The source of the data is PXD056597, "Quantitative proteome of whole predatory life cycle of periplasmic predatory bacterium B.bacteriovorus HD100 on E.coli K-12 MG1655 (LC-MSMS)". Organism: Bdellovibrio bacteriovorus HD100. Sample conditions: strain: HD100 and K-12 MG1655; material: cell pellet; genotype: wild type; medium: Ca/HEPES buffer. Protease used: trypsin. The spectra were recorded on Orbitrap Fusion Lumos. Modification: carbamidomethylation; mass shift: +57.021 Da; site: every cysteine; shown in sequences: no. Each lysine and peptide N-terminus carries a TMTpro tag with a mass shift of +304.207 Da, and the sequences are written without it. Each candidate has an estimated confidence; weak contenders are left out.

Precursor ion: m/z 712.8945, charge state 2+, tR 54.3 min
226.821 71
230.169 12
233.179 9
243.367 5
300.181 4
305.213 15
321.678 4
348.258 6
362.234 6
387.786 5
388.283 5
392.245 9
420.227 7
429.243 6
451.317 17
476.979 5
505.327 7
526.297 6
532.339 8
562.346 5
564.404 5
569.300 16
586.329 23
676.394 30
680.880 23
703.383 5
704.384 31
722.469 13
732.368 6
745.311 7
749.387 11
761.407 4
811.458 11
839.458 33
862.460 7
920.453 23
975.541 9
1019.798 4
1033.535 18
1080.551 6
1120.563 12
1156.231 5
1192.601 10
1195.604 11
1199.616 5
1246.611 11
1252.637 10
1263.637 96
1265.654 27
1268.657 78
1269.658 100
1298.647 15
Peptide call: SLGNYPGSLGR
Probability correct: 99%
Mods: only the fixed ones | Calculated mass: 1423.7744 Da | Precursor mass error: +0.0 ppm | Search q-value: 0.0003 | Measured neutral mass: 1423.774 Da | Stretches of unproven order: P6-S8, L9-R11
Fragment annotation: [(839.458, "b5"), (704.384, "precursor-NH3^2"), (676.394, "b4"), (920.453, "y9"), (586.329, "y6"), (1033.535, "y10"), (569.300, "y6-NH3"), (305.213, "cleaved tag"), (749.387, "y7"), (811.458, "a5"), (392.245, "b1"), (505.327, "b2"), (1080.551, "b8"), (732.368, "y7-NH3"), (562.346, "b3")]
Likely interfering peptide: GGLGDGTLK (2+, m/z 713.43): y1 451.317, b3 532.339, y2 564.404, y4 722.469, b6 761.407, b8 975.541